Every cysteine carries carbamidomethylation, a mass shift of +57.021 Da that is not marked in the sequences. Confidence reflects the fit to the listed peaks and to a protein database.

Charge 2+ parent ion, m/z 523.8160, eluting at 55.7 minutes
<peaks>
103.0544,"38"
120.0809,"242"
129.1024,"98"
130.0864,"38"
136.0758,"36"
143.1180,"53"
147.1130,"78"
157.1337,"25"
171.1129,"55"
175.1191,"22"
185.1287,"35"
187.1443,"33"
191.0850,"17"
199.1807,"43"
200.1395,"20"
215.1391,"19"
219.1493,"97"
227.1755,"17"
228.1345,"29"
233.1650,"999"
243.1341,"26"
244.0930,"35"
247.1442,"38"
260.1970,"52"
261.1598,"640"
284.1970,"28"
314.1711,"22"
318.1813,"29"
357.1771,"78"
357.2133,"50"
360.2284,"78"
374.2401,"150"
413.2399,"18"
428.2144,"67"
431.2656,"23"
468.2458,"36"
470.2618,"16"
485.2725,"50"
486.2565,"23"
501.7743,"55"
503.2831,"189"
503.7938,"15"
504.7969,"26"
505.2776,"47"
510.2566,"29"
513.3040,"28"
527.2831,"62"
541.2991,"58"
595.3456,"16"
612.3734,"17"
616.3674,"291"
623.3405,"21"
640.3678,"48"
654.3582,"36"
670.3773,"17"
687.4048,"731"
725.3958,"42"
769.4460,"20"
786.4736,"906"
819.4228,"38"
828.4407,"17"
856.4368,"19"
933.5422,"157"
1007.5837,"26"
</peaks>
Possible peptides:
1. LFVAIENLK	firm, 99%
Mods: none
Elemental formula: C50H83N11O13
Bond coverage: 8 of 8
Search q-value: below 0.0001
From protein: Dynamin-like domain-containing protein (SMUL_0553, A0AA86DXA7)
Organism: Sulfurospirillum multivorans
Order not fixed by the main ion series: none
What each peak is: imm. F (120.0809), y1-H2O (129.1024), y1-NH3 (130.0864), internal-VA-CO (143.1180), y1 (147.1130), internal-AI-CO (157.1337), internal-VA (171.1129), internal-AI (185.1287), internal-NL-CO (200.1395), internal-IE-CO (215.1391), internal-FV-CO (219.1493), internal-NL (228.1345), a2 (233.1650), internal-IE (243.1341), internal-EN (244.0930), internal-FV (247.1442), y2 (260.1970), b2 (261.1598), internal-VAI (284.1970), internal-AIE (314.1711), internal-FVA (318.1813), internal-IEN (357.1771), y3-NH3 (357.2133), b3 (360.2284), y3 (374.2401), internal-VAIE (413.2399), internal-AIEN (428.2144), b4 (431.2656), internal-IENL (470.2618), y4-H2O (485.2725), y4-NH3 (486.2565), y4 (503.2831), y5 (616.3674), y6-NH3 (670.3773), y6 (687.4048), y7-NH3 (769.4460), y7 (786.4736), y8 (933.5422)

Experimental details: Species in the dataset: Sulfurospirillum multivorans and Sulfurospirillum cavolei NBRC 109482. Experimental condition: material: cells; extract: crude extract, short SDS gel cleanup. Digestion protease: trypsin. Spectra from Orbitrap Fusion, fragmentation method HCD.